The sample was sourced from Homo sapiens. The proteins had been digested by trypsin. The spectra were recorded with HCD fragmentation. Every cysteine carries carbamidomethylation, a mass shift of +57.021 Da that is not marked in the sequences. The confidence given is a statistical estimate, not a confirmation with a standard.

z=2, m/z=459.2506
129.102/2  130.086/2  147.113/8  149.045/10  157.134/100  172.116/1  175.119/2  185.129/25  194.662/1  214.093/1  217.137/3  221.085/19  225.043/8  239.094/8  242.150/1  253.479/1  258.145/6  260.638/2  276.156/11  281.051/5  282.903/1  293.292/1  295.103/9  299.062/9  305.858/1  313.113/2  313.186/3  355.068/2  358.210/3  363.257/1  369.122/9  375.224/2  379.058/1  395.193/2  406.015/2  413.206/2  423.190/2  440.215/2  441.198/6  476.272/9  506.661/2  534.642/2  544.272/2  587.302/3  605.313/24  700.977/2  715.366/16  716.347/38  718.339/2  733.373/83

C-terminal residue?
It is lysine (K).

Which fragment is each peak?
y1 +K = 147.113, y2 +E = 276.156, y3 +V = 375.224, y4 +T = 476.272, y5 +E = 605.313, y6 +Q = 733.373, b2 +AI = 185.129, b3 +Q = 313.186, y1-H2O = 129.102, y1-NH3 = 130.086, y2-H2O = 258.145, y5-H2O = 587.302, y6-H2O = 715.366, y6-NH3 = 716.347, a2 = 157.134, internal IQ = 242.150

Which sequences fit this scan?
1. AIQETVEK, probability 99%

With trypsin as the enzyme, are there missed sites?
No site was missed.

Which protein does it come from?
Conserved oligomeric Golgi complex subunit 8 (COG8, Q96MW5), residues 382 to 389.

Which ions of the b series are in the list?
b2 and b3.